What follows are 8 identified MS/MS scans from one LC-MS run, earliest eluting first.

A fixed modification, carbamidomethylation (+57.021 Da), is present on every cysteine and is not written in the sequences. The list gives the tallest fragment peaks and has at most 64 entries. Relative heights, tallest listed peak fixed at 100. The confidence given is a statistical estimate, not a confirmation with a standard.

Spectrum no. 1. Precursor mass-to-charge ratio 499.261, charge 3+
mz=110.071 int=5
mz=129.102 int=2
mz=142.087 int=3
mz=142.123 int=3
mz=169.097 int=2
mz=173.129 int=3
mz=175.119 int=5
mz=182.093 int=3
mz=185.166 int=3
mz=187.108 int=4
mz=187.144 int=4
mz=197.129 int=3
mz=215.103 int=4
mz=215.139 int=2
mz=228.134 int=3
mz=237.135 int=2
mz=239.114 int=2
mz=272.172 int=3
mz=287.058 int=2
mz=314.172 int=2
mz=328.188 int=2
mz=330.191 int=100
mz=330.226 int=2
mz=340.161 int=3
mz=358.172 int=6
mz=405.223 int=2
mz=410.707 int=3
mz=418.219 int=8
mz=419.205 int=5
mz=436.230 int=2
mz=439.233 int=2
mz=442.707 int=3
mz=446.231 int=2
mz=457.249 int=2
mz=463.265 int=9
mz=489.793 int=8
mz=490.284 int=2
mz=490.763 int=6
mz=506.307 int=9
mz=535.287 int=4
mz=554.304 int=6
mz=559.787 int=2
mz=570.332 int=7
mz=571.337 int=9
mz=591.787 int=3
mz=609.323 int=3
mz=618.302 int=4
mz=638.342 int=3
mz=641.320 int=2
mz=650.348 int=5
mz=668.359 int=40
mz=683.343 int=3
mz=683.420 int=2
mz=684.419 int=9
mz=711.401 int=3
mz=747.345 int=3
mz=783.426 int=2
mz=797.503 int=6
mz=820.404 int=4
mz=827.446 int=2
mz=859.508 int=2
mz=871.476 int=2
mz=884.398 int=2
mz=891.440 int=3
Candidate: LTVGAVAHEGPM(ox)AAR (very likely)
Source protein: Dihydroorotase (pyrC, P9WHL3) | Taxon: Mycobacterium tuberculosis | Order not shown by the fragments: L1-T2, G4-A7, G10-A14
Identified fragments: 175.119 = y1 +R | 618.302 = y6 | 747.345 = y7 +E | 884.398 = y8 +H | 442.707 = y8 2+ | 591.787 = y12 2+ | 641.320 = y13 2+ +V | 215.139 = b2 +LT | 554.304 = y6-CH4SO | 683.343 = y7-CH4SO | 820.404 = y8-CH4SO | 410.707 = y8-CH4SO 2+ | 891.440 = y9-CH4SO | 559.787 = y12-CH4SO 2+ | 609.323 = y13-CH4SO 2+ | 197.129 = b2-H2O | 187.144 = a2 | 110.071 = imm(H)

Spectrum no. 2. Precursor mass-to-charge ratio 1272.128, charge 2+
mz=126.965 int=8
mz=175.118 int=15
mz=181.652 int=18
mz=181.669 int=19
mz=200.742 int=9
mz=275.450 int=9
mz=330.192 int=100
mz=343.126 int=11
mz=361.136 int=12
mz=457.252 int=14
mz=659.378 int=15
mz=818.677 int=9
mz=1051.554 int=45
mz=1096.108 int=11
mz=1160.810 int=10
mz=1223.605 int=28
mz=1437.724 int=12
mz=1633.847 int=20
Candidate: TGSDTMFVAPVTIGDGAYTGAGTVVR (very likely)
Source protein: Bifunctional protein GlmU (glmU, P9WMN3) | Taxon: Mycobacterium tuberculosis | Order not shown by the fragments: T1-D4, T5-A9, P10-V11, T12-I13, G14-D15, G16-T19, G20-V25
Identified fragments: 175.118 = y1 +R | 659.378 = y7 | 1051.554 = y11 | 1223.605 = y13 +GD | 1437.724 = y15 +TI | 1633.847 = y17 +PV | 361.136 = b4 | 343.126 = b4-H2O

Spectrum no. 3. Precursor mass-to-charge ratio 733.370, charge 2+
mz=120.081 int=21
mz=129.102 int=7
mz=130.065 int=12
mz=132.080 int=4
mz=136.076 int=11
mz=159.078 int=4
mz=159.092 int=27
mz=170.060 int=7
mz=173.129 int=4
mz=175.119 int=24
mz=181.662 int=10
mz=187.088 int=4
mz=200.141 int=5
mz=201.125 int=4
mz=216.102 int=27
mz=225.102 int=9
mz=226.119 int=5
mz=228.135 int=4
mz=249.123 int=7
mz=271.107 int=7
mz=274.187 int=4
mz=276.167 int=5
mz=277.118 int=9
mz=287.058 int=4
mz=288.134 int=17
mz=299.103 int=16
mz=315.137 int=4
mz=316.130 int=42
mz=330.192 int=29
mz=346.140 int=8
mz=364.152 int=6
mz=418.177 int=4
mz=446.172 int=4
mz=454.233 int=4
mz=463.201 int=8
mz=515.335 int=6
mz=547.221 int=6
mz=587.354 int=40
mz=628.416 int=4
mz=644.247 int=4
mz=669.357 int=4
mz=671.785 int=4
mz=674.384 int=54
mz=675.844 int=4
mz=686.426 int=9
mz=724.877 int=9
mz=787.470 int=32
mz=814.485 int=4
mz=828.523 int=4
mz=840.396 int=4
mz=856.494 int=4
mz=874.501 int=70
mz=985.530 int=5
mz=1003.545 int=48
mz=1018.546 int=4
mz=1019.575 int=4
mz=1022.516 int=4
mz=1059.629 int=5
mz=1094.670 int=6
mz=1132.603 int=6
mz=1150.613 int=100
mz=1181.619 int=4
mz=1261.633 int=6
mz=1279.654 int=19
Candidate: WEFESLSPTLTR (near certain)
Source protein: Uncharacterized protein Rv0088 (Rv0088, P9WM73) | Taxon: Mycobacterium tuberculosis | Order not shown by the fragments: P8-L10
Identified fragments: 175.119 = y1 +R | 276.167 = y2 +T | 587.354 = y5 +PTL | 674.384 = y6 +S | 787.470 = y7 +L | 874.501 = y8 +S | 1003.545 = y9 +E | 1150.613 = y10 +F | 1279.654 = y11 +E | 316.130 = b2 +WE | 463.201 = b3 +F | 856.494 = y8-H2O | 985.530 = y9-H2O | 1132.603 = y10-H2O | 288.134 = a2 | 173.129 = int. SL-CO | 201.125 = int. SL | 249.123 = int. EF-CO | 277.118 = int. EF | 346.140 = int. FES-H2O | 364.152 = int. FES | 120.081 = imm(F) | 159.092 = imm(W)

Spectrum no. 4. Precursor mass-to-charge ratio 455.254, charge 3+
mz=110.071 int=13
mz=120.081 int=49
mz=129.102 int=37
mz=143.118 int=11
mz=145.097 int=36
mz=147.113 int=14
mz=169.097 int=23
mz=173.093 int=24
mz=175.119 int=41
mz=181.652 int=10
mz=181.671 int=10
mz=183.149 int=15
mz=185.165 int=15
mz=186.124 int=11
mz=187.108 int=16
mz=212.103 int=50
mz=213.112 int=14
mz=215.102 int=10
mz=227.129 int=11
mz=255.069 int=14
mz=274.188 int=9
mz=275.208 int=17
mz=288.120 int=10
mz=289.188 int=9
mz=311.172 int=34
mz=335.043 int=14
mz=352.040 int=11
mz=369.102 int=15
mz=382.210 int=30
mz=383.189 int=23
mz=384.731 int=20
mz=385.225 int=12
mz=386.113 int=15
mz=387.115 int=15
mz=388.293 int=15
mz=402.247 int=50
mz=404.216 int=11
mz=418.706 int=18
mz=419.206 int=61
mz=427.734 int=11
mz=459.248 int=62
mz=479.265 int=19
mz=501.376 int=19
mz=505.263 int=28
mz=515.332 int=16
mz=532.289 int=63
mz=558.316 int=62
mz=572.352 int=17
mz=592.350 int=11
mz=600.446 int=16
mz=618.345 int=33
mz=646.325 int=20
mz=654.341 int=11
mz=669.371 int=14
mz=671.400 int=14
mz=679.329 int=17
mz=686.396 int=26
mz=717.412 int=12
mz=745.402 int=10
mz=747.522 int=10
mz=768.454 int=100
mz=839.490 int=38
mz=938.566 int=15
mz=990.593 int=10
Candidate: VDPNVAPIVFHR (near certain)
Source protein: Possible oxidoreductase (Rv0245, O53667) | Taxon: Mycobacterium tuberculosis | Order not shown by the fragments: V1-D2, P3-N4, F10-H11
Identified fragments: 175.119 = y1 +R | 459.248 = y3 +FH | 558.316 = y4 +V | 671.400 = y5 +I | 768.454 = y6 +P | 384.731 = y6 2+ | 839.490 = y7 +A | 938.566 = y8 +V | 215.102 = b2 +VD | 187.108 = a2 | 311.172 = int. PNV | 382.210 = int. PNVA | 479.265 = int. PNVAP | 592.350 = int. PNVAPI | 110.071 = imm(H) | 120.081 = imm(F)

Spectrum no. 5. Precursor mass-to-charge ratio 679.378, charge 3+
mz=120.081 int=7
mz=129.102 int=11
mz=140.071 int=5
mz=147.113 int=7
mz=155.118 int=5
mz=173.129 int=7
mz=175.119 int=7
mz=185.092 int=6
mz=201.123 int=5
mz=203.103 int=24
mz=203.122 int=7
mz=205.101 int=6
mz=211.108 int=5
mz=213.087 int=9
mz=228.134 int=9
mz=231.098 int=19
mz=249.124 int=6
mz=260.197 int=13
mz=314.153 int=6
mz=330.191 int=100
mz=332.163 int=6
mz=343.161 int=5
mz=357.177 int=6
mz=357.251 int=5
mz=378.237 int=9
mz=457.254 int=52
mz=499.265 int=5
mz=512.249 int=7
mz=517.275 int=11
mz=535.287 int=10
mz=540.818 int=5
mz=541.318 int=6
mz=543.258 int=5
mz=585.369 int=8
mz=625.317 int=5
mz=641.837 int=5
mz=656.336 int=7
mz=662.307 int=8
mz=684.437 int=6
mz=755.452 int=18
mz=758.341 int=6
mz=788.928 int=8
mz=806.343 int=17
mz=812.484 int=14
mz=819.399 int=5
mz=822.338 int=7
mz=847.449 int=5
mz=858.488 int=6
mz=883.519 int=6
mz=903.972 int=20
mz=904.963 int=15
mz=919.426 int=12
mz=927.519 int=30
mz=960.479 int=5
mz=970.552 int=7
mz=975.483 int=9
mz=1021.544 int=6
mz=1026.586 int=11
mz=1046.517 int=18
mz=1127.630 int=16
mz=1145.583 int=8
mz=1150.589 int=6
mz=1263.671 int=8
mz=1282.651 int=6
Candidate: LVWQEVPDVSAGPGEVLIK (very likely)
Source protein: Probable oxidoreductase (Rv3777, P72043) | Taxon: Mycobacterium tuberculosis | Order not shown by the fragments: L1-E5, V6-V9, P13-L17
Identified fragments: 147.113 = y1 +K | 260.197 = y2 +I | 755.452 = y7 | 378.237 = y7 2+ | 812.484 = y8 +G | 883.519 = y9 +A | 970.552 = y10 +S | 656.336 = b5 | 129.102 = y1-H2O | 1263.671 = y13-H2O | 903.972 = y17-NH3 2+
Probable co-eluting peptide: VQDIQVAHVAGVEEVWTR (3+), giving 175.119 = y1 | 228.134 = b2 | 343.161 = b3 | 819.399 = y6 | 975.483 = y8 | 1046.517 = y9 | 1145.583 = y10 | 1282.651 = y11

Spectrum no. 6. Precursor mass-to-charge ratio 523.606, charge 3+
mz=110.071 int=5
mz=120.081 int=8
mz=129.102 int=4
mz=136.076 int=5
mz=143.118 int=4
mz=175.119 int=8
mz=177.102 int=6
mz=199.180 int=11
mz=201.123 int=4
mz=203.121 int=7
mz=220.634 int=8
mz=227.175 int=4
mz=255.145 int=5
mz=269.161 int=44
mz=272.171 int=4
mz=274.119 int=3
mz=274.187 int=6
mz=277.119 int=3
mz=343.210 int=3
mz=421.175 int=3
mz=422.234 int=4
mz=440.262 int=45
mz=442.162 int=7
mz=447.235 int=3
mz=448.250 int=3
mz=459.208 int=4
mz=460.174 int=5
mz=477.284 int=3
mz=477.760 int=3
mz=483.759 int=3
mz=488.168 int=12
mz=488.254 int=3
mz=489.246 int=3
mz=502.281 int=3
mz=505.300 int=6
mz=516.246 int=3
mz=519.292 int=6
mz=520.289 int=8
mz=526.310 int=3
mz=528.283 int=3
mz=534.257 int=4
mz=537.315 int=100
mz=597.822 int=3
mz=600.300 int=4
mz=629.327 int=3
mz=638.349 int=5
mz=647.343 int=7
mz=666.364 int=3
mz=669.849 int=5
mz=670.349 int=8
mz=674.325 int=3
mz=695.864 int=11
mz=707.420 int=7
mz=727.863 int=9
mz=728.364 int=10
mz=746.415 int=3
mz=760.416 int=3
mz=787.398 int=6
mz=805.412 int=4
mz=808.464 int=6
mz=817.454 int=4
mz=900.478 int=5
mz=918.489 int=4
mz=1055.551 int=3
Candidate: MVPWTHANIASSVR (very likely)
Source protein: Probable fatty-acid-CoA ligase FadD7 (Fatty-acid-CoA synthetase) (Fatty-acid-CoA synthase) (fadD7, O07169) | Taxon: Mycobacterium tuberculosis | Order not shown by the fragments: M1-V2, P3-W4, N8-I9
Identified fragments: 175.119 = y1 +R | 274.187 = y2 +V | 448.250 = y4 +SS | 519.292 = y5 +A | 746.415 = y7 +NI | 817.454 = y8 +A | 477.760 = y9 2+ +H | 1055.551 = y10 +T | 528.283 = y10 2+ | 669.849 = y12 2+ +PW | 343.210 = y3-H2O | 203.121 = a2 | 110.071 = imm(H) | 670.349 = y12 2+ M+1
Probable co-eluting peptide: LLGSFELTGIPPAPR (3+), giving 227.175 = b2 | 272.171 = y2 | 440.262 = y4 | 537.315 = y5 | 647.343 = b6 | 707.420 = y7 | 808.464 = y8 | 918.489 = b9

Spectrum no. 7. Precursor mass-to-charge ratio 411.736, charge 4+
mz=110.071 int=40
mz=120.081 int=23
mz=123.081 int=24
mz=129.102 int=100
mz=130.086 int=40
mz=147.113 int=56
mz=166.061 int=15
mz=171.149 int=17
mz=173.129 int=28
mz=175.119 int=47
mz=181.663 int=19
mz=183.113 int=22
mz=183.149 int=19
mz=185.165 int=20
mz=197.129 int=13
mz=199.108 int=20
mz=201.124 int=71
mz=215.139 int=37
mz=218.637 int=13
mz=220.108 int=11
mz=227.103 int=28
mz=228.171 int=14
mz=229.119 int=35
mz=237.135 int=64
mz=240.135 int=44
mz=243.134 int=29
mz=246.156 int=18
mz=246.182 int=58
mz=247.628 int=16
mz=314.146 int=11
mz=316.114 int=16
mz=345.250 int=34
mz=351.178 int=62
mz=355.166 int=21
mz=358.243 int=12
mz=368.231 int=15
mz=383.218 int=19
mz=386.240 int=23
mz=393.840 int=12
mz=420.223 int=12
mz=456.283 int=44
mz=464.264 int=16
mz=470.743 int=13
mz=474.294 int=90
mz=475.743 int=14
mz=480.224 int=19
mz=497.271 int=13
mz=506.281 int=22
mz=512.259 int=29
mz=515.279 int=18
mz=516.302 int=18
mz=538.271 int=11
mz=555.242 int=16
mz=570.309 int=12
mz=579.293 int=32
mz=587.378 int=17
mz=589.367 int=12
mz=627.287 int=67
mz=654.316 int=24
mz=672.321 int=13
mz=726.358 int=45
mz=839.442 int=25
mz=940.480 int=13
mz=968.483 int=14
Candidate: EKDEAVKGTVIEVVK (very likely)
Source protein: Small ribosomal subunit protein bS1 (rpsA, P9WH43) | Taxon: Mycobacterium tuberculosis | Order not shown by the fragments: E1-V6, K7-V10
Identified fragments: 147.113 = y1 +K | 246.182 = y2 +V | 345.250 = y3 +V | 173.129 = y3 2+ | 474.294 = y4 +E | 587.378 = y5 +I | 672.321 = b6 | 129.102 = y1-H2O | 130.086 = y1-NH3 | 228.171 = y2-H2O | 456.283 = y4-H2O | 240.135 = b2-H2O | 355.166 = b3-H2O | 555.242 = b5-H2O | 654.316 = b6-H2O | 940.480 = b9-H2O | 470.743 = b9-H2O 2+ | 316.114 = int. DEA | 386.240 = int. VKGT

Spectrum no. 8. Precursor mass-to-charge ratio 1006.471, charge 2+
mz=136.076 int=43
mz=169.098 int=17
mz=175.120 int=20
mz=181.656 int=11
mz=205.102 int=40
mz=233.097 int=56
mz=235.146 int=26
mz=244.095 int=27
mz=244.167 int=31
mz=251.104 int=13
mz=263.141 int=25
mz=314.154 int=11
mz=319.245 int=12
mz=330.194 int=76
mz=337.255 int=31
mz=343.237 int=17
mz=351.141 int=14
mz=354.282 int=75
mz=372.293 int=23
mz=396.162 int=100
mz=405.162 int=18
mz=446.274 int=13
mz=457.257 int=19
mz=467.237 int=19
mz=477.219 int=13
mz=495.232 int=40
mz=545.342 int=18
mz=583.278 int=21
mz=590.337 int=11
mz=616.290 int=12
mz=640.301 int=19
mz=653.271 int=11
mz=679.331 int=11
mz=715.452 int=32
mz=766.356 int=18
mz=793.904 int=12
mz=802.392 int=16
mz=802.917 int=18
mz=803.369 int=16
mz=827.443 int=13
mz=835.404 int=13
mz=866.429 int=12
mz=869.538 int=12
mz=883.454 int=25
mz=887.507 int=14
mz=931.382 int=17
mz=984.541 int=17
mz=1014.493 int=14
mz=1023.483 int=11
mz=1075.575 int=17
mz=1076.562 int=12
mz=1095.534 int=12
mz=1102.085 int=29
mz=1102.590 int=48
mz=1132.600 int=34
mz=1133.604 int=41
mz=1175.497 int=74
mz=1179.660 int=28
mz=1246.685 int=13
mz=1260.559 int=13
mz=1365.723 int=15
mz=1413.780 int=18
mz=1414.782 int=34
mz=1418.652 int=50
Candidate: TMYVVPFCMGPLGAEDPK (very likely)
Source protein: Phosphoenolpyruvate carboxykinase [GTP] (pckG, P9WIH3) | Taxon: Mycobacterium tuberculosis | Order not shown by the fragments: T1-M2, P6-C8, G10-L12, G13-D16, P17-K18
Identified fragments: 244.167 = y2 +PK | 616.290 = y6 | 883.454 = y9 +GPL | 1014.493 = y10 +M | 1418.652 = y13 +PFC | 233.097 = b2 +TM | 396.162 = b3 +Y | 495.232 = b4 +V | 866.429 = y9-NH3 | 477.219 = b4-H2O | 205.102 = a2 | 467.237 = a4 | 405.162 = int. PFC | 583.278 = int. PLGAED | 136.076 = imm(Y)
Probable co-eluting peptide: AGDYSLGGEQSGHIVMPALGSTGDGIVTGLR (3+), giving 175.120 = y1 | 244.095 = b3 | 446.274 = y4 | 545.342 = y5 | 715.452 = y7 | 1075.575 = y11 | 1132.600 = y12 | 1413.780 = y15

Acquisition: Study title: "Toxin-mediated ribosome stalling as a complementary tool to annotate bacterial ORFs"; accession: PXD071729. Sample origin: Mycobacterium tuberculosis H37Rv. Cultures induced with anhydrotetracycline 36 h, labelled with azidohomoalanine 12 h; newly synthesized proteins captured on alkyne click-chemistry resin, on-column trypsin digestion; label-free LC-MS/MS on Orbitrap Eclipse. Proteins were proteolysed with trypsin. Instrument of acquisition: Orbitrap Eclipse.